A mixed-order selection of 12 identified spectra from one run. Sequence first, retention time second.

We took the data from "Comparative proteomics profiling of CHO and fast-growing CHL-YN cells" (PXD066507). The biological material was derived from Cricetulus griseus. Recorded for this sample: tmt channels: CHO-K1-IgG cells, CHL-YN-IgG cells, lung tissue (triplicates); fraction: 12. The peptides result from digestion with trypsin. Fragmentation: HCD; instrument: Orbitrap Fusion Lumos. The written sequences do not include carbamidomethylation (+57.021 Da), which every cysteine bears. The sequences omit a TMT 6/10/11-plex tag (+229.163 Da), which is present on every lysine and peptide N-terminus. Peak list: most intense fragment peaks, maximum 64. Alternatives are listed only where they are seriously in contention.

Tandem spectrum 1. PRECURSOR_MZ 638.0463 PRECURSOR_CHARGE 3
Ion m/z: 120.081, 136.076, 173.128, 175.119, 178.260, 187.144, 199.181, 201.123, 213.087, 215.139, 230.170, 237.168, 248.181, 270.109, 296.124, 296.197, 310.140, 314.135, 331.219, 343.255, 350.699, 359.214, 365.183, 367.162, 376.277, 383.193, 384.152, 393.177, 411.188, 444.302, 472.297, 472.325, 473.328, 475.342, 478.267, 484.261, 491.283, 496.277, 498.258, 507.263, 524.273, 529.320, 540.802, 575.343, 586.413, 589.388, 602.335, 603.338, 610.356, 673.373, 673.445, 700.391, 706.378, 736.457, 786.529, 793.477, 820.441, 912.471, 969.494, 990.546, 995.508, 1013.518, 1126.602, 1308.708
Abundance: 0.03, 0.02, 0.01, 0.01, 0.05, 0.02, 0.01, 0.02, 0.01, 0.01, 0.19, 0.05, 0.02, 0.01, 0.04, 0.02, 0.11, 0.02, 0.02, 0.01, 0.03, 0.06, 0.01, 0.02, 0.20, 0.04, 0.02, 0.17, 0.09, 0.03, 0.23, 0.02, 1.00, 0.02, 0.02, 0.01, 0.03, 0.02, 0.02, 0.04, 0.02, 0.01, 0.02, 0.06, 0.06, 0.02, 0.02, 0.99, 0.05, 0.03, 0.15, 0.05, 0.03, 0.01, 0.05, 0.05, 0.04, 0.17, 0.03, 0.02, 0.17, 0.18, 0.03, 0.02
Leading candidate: ELMPPDTLLSLPK (99%)
Peak identities:
* 473.33 = y2
* 603.34 = b3
* 472.30 = b2
* 376.28 = y1
* 230.17 = cleaved tag
* 1013.52 = b7
* 912.47 = b6
* 995.51 = b7-H2O
* 673.45 = y4
* 310.14 = int PPD
* 411.19 = int PPDT
* 359.21 = b1
* 575.34 = a3
* 586.41 = y3
* 700.39 = b4
* 786.53 = y5
* 237.17 = y2^2
* 296.12 = int PDT-H2O
* 1126.60 = b8
* 444.30 = a2
* 187.14 = int TL-CO
* 1308.71 = b10-H2O
* 201.12 = int LS
* 314.14 = int PDT
* 331.22 = a1
* 524.27 = int PPDTL
* 173.13 = int LS-CO
* 213.09 = int PD
* 215.14 = int TL
Retention time: 71.6 min

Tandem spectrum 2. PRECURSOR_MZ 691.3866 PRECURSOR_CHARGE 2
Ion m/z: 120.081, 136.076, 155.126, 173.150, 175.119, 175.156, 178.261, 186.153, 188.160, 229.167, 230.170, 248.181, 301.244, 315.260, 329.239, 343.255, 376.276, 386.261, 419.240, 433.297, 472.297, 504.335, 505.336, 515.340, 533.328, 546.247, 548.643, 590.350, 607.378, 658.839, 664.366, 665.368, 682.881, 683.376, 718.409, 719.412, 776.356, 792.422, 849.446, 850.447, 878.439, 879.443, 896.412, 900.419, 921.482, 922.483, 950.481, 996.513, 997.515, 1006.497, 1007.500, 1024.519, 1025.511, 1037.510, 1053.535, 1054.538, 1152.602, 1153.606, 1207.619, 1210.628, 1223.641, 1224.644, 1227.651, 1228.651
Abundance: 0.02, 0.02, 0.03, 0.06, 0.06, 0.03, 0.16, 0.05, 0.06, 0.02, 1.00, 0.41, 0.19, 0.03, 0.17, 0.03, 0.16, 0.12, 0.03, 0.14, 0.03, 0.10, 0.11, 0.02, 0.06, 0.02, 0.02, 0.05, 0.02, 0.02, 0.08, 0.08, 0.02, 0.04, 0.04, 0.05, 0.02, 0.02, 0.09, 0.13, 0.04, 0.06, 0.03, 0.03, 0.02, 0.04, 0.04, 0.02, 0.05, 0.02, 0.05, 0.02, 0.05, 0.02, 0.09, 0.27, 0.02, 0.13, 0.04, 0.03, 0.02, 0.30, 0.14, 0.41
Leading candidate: VGFGQCAGK (99%)
Peak identities:
* 230.17 = cleaved tag
* 301.24 = a1
* 329.24 = b1
* 376.28 = y1
* 433.30 = y2
* 850.45 = a6
* 386.26 = b2
* 505.34 = a3
* 504.34 = y3
* 1053.54 = y8
* 849.45 = y6
* 664.37 = y4
* 533.33 = b3
* 590.35 = b4
* 718.41 = b5
* 878.44 = b6
* 996.51 = y7
* 792.42 = y5
* 120.08 = imm(F)
* 1006.50 = b8
Retention time: 44.3 min

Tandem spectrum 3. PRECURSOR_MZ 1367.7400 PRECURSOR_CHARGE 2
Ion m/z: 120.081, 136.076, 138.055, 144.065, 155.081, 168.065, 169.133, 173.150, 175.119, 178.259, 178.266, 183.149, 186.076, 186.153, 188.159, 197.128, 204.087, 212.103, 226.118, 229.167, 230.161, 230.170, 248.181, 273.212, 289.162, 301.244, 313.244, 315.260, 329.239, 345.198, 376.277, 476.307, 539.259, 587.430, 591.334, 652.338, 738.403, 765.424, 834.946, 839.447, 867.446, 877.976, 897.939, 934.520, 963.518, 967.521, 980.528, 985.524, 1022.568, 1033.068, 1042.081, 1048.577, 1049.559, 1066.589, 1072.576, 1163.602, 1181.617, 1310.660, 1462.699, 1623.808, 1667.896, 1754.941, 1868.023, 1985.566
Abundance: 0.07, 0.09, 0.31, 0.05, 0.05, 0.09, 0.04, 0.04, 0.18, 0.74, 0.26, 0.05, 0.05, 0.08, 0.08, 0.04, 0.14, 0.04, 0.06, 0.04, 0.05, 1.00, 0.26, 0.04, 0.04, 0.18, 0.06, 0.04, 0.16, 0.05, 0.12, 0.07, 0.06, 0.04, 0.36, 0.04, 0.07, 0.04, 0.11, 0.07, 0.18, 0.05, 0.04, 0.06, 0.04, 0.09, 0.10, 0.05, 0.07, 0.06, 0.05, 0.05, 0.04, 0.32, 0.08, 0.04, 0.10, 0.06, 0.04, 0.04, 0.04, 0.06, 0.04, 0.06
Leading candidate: VFDFELSKEDVTTLLSYNR (99%)
Peak identities:
* 230.17 = cleaved tag
* 591.33 = b3
* 1066.59 = y9
* 867.45 = b5
* 175.12 = y1
* 301.24 = a1
* 329.24 = b1
* 834.95 = b10^2
* 980.53 = b6
* 1181.62 = y10
* 136.08 = imm(Y)
* 967.52 = y8
* 1072.58 = y16^2
* 120.08 = imm(F)
* 476.31 = b2
* 839.45 = a5
* 738.40 = b4
* 934.52 = y14^2
* 1310.66 = y11
* 539.26 = y4
* 1754.94 = y13
* 1033.07 = b14-H2O^2
* 985.52 = b13^2
* 1042.08 = b14^2
* 877.98 = y13^2
* 1048.58 = y9-H2O
* 652.34 = y5
* 1049.56 = b7-H2O
* 1163.60 = y10-H2O
* 289.16 = y2
* 1868.02 = y14
* 765.42 = y6
Retention time: 77.5 min

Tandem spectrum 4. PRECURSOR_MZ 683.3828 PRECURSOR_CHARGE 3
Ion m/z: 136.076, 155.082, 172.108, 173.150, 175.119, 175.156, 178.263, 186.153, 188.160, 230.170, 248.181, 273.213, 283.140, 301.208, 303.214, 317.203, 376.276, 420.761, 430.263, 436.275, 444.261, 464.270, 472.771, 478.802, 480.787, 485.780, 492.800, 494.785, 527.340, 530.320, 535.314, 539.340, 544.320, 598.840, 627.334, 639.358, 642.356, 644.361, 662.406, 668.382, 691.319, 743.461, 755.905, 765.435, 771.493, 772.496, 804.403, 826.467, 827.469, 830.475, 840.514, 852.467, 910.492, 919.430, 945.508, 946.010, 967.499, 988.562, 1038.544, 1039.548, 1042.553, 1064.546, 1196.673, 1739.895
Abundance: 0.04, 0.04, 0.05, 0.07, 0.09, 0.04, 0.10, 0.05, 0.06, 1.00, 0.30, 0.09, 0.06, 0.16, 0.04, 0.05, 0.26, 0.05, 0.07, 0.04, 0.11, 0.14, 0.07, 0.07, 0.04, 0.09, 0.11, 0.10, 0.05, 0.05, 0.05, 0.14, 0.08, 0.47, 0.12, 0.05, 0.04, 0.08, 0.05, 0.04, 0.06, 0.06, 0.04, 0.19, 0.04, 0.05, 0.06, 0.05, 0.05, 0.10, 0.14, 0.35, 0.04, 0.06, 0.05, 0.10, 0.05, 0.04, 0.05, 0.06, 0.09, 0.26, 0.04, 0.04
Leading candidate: AYYKPDSPEYK (99%)
Peak identities:
* 230.17 = cleaved tag
* 598.84 = b6^2
* 852.47 = y5
* 1064.55 = y7
* 376.28 = y1
* 765.44 = y4
* 301.21 = b1
* 539.34 = y2
* 464.27 = b2
* 627.33 = b3
* 492.80 = b4^2
* 273.21 = a1
* 967.50 = y6
* 436.28 = a2
* 1196.67 = b6
* 136.08 = imm(Y)
* 668.38 = y3
* 642.36 = b7^2
Retention time: 44.6 min

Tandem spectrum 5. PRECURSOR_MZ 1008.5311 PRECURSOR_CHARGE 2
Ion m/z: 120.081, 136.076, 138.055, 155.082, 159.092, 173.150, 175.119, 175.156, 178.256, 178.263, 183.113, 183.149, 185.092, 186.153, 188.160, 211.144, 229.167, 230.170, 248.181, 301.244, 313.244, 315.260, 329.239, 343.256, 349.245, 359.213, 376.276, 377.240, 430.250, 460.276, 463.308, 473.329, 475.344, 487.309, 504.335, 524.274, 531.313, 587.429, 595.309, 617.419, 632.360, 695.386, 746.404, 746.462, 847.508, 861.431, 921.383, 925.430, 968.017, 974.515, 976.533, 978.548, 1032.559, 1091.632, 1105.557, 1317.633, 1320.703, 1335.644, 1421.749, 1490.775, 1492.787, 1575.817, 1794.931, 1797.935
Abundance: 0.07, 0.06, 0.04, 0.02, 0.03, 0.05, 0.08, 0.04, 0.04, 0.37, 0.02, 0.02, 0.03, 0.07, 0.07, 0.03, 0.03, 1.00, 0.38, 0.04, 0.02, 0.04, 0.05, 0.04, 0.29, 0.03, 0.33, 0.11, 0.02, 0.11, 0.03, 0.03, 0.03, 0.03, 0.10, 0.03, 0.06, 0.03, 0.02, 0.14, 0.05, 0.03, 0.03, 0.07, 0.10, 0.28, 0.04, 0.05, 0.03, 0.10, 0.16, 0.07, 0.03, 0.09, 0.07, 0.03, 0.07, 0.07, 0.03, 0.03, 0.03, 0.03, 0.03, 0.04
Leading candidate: FM[Oxidation]ATNDLMTELQK (99%)
Peak identities:
* 230.17 = cleaved tag
* 376.28 = y1
* 349.25 = a1
* 861.43 = b6-CH4SO
* 976.53 = precursor-CH4SO^2
* 617.42 = y3
* 377.24 = b1
* 460.28 = b2-CH4SO
* 847.51 = y5
* 974.52 = b7-CH4SO
* 504.34 = y2
* 1091.63 = y7
* 1105.56 = b8-CH4SO
* 120.08 = imm(F)
* 1320.70 = y9
* 978.55 = y6
* 746.46 = y4
* 1335.64 = b10-CH4SO
* 531.31 = b3-CH4SO
* 925.43 = b6
* 632.36 = b4-CH4SO
* 746.40 = b5-CH4SO
* 487.31 = y2-NH3
* 1421.75 = y10
* 524.27 = b2
* 1492.79 = y11
* 1575.82 = y12-CH4SO
* 595.31 = b3
Retention time: 66.0 min

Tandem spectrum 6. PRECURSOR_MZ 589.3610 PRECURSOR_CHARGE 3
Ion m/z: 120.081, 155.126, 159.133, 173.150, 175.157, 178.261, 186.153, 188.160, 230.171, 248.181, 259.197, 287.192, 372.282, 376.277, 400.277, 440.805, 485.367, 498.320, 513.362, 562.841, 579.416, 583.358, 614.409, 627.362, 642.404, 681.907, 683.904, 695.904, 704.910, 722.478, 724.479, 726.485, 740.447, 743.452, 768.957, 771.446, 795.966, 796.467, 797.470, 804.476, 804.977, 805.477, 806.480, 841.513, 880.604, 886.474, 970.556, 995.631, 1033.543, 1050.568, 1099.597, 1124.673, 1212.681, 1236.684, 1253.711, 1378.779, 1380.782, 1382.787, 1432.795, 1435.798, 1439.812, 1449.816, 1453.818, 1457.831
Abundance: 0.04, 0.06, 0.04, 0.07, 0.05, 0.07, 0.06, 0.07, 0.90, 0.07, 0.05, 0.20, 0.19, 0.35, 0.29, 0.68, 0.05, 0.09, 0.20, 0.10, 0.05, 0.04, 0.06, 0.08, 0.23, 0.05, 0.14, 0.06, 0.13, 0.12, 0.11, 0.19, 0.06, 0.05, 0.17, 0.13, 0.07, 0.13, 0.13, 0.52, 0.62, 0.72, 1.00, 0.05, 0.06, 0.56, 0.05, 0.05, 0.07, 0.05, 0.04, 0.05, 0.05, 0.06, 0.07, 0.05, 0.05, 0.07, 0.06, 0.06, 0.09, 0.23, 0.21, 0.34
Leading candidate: GLLEEDFKK (99%)
Peak identities:
* 230.17 = cleaved tag
* 440.81 = y3^2
* 886.47 = b6
* 376.28 = y1
* 400.28 = b2
* 642.40 = b4
* 287.19 = b1
* 513.36 = b3
* 372.28 = a2
* 683.90 = y7^2
* 771.45 = b5
* 562.84 = y5^2
* 498.32 = y4^2
* 627.36 = y6^2
* 1253.71 = y6
* 1033.54 = b7
* 880.60 = y3
* 695.90 = b8^2
* 614.41 = a4
* 1236.68 = y6-NH3
* 740.45 = y8^2
* 1124.67 = y5
* 485.37 = a3
* 743.45 = a5
* 259.20 = a1
* 995.63 = y4
* 120.08 = imm(F)
* 583.36 = precursor-H2O^3
Retention time: 56.9 min

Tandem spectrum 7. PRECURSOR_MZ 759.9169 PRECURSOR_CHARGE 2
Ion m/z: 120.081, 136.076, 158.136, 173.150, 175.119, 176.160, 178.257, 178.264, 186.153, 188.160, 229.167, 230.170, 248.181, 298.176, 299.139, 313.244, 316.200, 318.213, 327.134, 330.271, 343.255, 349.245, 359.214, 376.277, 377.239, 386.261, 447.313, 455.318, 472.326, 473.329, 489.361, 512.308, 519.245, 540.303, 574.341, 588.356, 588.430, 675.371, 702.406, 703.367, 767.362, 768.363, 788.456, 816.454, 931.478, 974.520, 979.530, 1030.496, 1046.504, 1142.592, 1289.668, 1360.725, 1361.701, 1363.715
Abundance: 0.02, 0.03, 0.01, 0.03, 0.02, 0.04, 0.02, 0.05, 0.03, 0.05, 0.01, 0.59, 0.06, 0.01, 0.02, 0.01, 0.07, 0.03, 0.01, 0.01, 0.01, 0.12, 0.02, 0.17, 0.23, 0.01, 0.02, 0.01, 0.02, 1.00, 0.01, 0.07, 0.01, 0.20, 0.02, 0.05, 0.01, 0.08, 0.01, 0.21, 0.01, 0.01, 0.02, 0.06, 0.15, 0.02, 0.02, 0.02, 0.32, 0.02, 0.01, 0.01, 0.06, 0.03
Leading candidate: FYYIDDPK (99%)
Peak identities:
* 473.33 = y2
* 230.17 = cleaved tag
* 1046.50 = b6
* 377.24 = b1
* 703.37 = b3
* 540.30 = b2
* 376.28 = y1
* 931.48 = b5
* 349.25 = a1
* 675.37 = a3
* 512.31 = a2
* 816.45 = b4
* 588.36 = y3
* 136.08 = imm(Y)
* 788.46 = a4
* 299.14 = int YY-CO
* 979.53 = y6
* 1142.59 = y7
* 120.08 = imm(F)
* 455.32 = y2-H2O
* 327.13 = int YY
Retention time: 61.2 min

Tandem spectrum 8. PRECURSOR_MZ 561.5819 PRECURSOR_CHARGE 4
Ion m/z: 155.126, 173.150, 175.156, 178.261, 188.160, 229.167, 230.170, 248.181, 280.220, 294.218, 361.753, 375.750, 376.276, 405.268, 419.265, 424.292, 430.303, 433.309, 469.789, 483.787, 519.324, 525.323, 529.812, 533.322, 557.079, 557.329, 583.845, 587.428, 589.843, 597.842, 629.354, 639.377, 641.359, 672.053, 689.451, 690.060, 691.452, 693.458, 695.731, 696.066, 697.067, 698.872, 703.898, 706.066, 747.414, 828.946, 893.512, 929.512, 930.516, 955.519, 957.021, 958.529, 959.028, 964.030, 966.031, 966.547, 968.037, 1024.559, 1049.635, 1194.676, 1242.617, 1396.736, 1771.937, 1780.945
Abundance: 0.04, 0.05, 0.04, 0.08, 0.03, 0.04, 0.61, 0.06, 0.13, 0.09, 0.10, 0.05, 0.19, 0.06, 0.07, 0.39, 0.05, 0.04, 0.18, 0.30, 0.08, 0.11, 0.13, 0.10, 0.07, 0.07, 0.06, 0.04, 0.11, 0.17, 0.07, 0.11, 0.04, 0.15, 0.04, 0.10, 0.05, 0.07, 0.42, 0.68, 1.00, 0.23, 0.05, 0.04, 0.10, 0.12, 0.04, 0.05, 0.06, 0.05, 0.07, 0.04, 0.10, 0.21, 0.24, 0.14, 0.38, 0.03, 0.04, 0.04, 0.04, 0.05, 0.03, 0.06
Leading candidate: KYSEVESDNKK (99%)
Peak identities:
* 230.17 = cleaved tag
* 424.29 = y3^2
* 483.79 = b4^2
* 698.87 = b8^2
* 376.28 = y1
* 597.84 = b6^2
* 828.95 = y10^2
* 639.38 = y7^2
* 525.32 = y5^2
* 589.84 = y6^2
* 533.32 = b5^2
* 747.41 = y9^2
* 294.22 = b1^2
* 419.27 = b3^2
* 557.33 = precursor-NH3^4
* 557.08 = precursor-H2O^4
* 703.90 = y8^2
* 1396.74 = b8
* 375.75 = b2^2
* 587.43 = b1
* 641.36 = b7^2
* 1194.68 = b6
* 1049.64 = y5
Retention time: 34.7 min

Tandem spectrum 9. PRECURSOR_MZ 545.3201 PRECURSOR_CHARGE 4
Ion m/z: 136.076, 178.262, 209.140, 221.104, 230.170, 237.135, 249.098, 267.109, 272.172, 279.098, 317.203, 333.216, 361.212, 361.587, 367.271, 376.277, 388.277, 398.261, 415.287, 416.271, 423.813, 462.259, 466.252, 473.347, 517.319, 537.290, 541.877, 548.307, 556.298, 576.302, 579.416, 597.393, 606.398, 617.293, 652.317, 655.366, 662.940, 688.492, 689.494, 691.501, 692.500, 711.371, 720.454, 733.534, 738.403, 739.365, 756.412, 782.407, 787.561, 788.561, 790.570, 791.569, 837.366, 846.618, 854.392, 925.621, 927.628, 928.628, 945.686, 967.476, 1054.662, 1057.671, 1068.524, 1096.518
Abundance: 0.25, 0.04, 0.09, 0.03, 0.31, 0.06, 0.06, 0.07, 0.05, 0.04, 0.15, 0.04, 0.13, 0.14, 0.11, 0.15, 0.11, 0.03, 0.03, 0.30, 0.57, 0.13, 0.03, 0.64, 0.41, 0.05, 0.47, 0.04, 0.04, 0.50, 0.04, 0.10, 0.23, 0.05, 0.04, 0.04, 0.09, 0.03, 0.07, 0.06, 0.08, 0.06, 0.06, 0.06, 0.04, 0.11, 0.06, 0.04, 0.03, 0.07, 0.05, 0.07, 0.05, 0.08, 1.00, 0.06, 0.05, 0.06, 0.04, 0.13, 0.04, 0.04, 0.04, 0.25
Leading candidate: MTNYDIEHVIKK (99%)
Peak identities:
* 854.39 = b5
* 473.35 = y4^2
* 423.81 = y3^2
* 576.30 = b3
* 541.88 = y5^2
* 230.17 = cleaved tag
* 1096.52 = b7
* 136.08 = imm(Y)
* 606.40 = y6^2
* 376.28 = y1
* 361.59 = y5^3
* 462.26 = b2
* 967.48 = b6
* 361.21 = b1
* 739.37 = b4
* 367.27 = y2^2
* 597.39 = y6-H2O^2
* 209.14 = int HV-CO
* 662.94 = y7^2
* 846.62 = y3
* 267.11 = int EH
* 237.14 = int HV
* 249.10 = int EH-H2O
* 711.37 = a4
* 720.45 = y8^2
* 733.53 = y2
* 617.29 = b8^2
* 837.37 = b5-NH3
* 548.31 = a3
* 1068.52 = a7
* 279.10 = int YD
* 333.22 = a1
* 945.69 = y4
Probable co-eluting peptide: YYVTIIDAPGHR, charge 3, m/z 545.30; its peaks: y4 466.25, y5 537.29, b2 556.30, y6 652.32, b3 655.37, b4 756.41
Retention time: 55.3 min

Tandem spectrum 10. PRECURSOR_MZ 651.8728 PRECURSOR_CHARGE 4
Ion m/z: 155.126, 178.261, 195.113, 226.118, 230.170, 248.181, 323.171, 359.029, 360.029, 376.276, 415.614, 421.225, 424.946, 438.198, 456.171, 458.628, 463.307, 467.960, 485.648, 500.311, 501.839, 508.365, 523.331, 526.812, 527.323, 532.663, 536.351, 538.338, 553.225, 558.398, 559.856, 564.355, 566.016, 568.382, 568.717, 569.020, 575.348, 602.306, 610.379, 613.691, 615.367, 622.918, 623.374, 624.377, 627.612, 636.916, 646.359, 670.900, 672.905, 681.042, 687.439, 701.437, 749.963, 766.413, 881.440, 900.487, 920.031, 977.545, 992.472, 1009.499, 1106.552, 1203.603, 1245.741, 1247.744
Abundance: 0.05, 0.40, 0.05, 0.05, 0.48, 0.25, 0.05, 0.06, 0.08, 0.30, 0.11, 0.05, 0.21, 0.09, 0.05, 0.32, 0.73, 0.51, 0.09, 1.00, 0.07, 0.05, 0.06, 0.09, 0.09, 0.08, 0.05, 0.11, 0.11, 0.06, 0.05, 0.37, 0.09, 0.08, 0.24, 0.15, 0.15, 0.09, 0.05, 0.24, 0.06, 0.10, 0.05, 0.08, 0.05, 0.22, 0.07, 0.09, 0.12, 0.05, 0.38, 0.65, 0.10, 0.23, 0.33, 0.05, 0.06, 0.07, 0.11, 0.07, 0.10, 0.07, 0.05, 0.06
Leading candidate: AKKQEEPPQDDSTSK (99%)
Peak identities:
* 500.31 = b7^3
* 463.31 = y2
* 701.44 = b6^2
* 467.96 = b6^3
* 230.17 = cleaved tag
* 564.36 = y3
* 881.44 = y6
* 376.28 = y1
* 613.69 = b10^3
* 766.41 = y5
* 636.92 = b5^2
* 424.95 = b5^3
* 575.35 = b9^3
* 992.47 = y7-NH3
* 553.23 = int PPQDD
* 749.96 = b7^2
* 1106.55 = y8
* 438.20 = int PPQD
* 602.31 = y9^2
* 532.66 = b8^3
* 977.55 = b11^2
* 1009.50 = y7
* 1203.60 = y9
* 920.03 = b10^2
* 615.37 = int KQE
* 195.11 = int PP
* 456.17 = int PQDD
* 323.17 = int PPQ
* 681.04 = b12^3
* 508.37 = b3^2
* 226.12 = int PQ
Retention time: 28.0 min

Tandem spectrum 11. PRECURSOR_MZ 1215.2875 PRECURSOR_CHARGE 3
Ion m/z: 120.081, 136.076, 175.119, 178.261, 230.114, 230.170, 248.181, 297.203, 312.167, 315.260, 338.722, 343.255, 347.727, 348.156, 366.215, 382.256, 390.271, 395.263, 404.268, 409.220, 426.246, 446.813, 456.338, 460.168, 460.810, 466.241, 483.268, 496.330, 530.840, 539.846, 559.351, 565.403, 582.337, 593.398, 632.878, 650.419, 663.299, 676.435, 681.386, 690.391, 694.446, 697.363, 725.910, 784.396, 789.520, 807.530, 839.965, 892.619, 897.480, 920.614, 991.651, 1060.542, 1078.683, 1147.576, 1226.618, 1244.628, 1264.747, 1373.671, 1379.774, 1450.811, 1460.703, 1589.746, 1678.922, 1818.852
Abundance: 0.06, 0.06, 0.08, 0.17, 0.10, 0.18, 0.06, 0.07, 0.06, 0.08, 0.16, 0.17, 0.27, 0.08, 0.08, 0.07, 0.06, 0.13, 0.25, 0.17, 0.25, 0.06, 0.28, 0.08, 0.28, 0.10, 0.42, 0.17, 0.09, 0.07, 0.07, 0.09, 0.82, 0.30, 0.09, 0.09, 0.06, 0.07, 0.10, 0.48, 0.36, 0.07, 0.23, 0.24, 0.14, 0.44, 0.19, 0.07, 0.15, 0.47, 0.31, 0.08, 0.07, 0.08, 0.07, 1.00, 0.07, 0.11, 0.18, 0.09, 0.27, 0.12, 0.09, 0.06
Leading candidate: ILHTLLASGEDALDFTQESEPSYISDVGPPGR (99%)
Peak identities:
* 1244.63 = y12
* 582.34 = y6
* 690.39 = b11^2
* 920.61 = b6
* 807.53 = b5
* 483.27 = y5
* 694.45 = b4
* 991.65 = b7
* 593.40 = b3
* 460.81 = b6^2
* 456.34 = b2
* 1460.70 = y14
* 347.73 = b4^2
* 426.25 = y4
* 404.27 = b5^2
* 784.40 = y8
* 725.91 = b12^2
* 839.97 = b14^2
* 230.17 = cleaved tag
* 1379.77 = b11
* 409.22 = y4-NH3
* 496.33 = b7^2
* 343.26 = b1
* 338.72 = b4-H2O^2
* 897.48 = y9
* 789.52 = b5-H2O
* 395.26 = b5-H2O^2
* 1589.75 = y15
* 1373.67 = y13
* 681.39 = b11-H2O^2
* 466.24 = y5-NH3
* 230.11 = int TQ
* 530.84 = b8-H2O^2
* 632.88 = b10^2
* 1678.92 = b14
* 1450.81 = b12
* 565.40 = a3
* 348.16 = int PSY
* 1147.58 = y11
* 1060.54 = y10
* 315.26 = a1
* 175.12 = y1
* 1226.62 = y12-H2O
* 697.36 = y7
* 1078.68 = b8
* 676.44 = b4-H2O
* 297.20 = b3^2
* 892.62 = a6
* 539.85 = b8^2
* 1264.75 = b10
* 559.35 = b9-H2O^2
* 663.30 = int PSYISD
* 120.08 = imm(F)
* 312.17 = y3-NH3
* 1818.85 = y17
* 136.08 = imm(Y)
Retention time: 79.4 min

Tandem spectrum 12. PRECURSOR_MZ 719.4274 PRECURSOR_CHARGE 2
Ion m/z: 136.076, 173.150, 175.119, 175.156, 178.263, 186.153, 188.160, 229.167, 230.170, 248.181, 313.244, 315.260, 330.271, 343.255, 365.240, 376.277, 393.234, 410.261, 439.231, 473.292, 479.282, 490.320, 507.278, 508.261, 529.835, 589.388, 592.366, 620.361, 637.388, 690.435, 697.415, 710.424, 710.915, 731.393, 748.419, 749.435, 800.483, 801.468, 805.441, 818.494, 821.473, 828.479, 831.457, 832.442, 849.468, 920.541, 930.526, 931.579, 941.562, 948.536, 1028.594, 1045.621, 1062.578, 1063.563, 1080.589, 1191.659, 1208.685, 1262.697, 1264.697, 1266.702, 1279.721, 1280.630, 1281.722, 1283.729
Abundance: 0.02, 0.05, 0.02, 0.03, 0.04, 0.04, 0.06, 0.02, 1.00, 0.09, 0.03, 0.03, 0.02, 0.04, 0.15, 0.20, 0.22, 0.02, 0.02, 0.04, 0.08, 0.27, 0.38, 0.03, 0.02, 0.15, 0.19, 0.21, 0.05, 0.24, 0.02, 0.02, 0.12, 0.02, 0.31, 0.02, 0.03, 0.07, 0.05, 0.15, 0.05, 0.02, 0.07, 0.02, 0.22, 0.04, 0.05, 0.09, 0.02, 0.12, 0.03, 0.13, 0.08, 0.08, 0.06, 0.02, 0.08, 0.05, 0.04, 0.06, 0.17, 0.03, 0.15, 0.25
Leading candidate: YNLQTVNK (99%)
Peak identities:
* 230.17 = cleaved tag
* 507.28 = b2
* 748.42 = b4
* 490.32 = y2
* 690.44 = y4
* 393.23 = b1
* 849.47 = b5
* 620.36 = b3
* 376.28 = y1
* 592.37 = a3
* 589.39 = y3
* 365.24 = a1
* 818.49 = y5
* 1045.62 = y7
* 948.54 = b6
* 710.92 = precursor-NH3^2
* 931.58 = y6
* 479.28 = a2
* 1062.58 = b7
* 801.47 = y5-NH3
* 831.46 = b5-H2O
* 930.53 = b6-H2O
* 821.47 = a5
* 920.54 = a6
* 473.29 = y2-NH3
* 1028.59 = y7-NH3
* 800.48 = y5-H2O
* 710.42 = precursor-H2O^2
* 136.08 = imm(Y)
* 731.39 = b4-NH3
* 832.44 = b5-NH3
Retention time: 46.0 min